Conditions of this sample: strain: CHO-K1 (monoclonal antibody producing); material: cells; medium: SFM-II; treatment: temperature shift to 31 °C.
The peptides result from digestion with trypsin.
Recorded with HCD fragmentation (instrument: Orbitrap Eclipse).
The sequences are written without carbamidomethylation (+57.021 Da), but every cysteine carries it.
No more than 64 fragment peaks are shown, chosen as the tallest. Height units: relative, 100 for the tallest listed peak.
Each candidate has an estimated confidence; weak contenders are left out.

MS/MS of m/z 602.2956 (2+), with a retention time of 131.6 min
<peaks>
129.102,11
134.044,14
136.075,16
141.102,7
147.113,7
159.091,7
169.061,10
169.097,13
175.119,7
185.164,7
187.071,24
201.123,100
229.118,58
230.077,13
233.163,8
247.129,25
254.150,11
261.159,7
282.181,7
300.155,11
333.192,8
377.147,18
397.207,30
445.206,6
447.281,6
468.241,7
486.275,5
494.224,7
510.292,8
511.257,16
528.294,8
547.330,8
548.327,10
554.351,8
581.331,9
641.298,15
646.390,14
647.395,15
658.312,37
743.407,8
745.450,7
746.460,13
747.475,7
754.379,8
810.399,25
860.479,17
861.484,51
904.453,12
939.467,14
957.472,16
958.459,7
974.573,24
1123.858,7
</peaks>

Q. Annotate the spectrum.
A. y1 (134.044), y2 (247.129), y8 (904.453), b2 (187.071), b3 (300.155), b4 (397.207), b5 (468.241), b6 (581.331), b8 (810.399), b9 (957.472), y2-H2O (229.118), b2-H2O (169.061), b9-H2O (939.467), int(IPA) (282.181), int(DNF) (377.147)

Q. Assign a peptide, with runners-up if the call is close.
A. EGIPALDNFLD
Confidence: very strong, 99%

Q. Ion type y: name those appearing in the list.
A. y1, y2 and y8.

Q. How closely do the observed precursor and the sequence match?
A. The calculated m/z equals 602.2982; accordingly, the error equals -4.4 ppm.